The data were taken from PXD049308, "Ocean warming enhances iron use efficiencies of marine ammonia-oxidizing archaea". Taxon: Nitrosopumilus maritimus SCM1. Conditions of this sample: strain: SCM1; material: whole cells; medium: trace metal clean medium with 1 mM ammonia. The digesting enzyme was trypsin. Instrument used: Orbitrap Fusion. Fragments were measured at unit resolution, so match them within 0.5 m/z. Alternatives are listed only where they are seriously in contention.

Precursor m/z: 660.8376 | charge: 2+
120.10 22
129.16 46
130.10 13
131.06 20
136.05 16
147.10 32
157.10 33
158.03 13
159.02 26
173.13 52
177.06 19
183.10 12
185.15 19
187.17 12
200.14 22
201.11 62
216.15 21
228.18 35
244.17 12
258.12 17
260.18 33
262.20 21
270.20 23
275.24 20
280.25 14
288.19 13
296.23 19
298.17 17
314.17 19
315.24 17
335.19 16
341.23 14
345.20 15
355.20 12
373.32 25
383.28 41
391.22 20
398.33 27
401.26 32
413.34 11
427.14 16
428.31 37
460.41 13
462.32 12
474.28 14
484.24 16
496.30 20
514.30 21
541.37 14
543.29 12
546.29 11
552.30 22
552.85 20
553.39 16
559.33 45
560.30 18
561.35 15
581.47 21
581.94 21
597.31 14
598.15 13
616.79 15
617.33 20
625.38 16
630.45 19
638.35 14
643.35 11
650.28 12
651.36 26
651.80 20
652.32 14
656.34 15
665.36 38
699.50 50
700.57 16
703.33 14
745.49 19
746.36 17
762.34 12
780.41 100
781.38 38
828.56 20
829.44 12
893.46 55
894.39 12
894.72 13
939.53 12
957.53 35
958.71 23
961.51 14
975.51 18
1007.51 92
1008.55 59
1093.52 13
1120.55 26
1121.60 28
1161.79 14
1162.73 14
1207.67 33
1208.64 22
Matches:
#1 ISINIDSTNSEK, probability 99%
PTMs: none
Calculated monoisotopic mass: 1319.6569 Da
Mass error: +2.9 ppm
Share of listed intensity explained: 37%
Backbone bonds with an ion: 7 of 11
Source protein: Solute binding protein-like protein (Nmar_0618, A9A385)
Precursor neutral mass: 1319.661 Da
Residues whose order the peaks leave open: S7-E11
Explained peaks: {"y1-H2O+": 129.16, "y1+": 147.10, "a2+": 173.13, "b2-H2O+": 183.10, "b2+": 201.11, "b3-H2O+": 296.23, "b3+": 314.17, "y3-H2O+": 345.20, "b4+": 428.31, "b5+": 541.37, "b6-H2O+": 638.35, "prec-H2O++": 651.80, "b6+": 656.34, "y6+": 665.36, "y7-H2O+": 762.34, "y7+": 780.41, "y7+ iso1": 781.38, "y8+": 893.46, "y8+ iso1": 894.39, "y9+": 1007.51, "y9+ iso1": 1008.55, "y10+": 1120.55, "y11+": 1207.67, "y11+ iso1": 1208.64}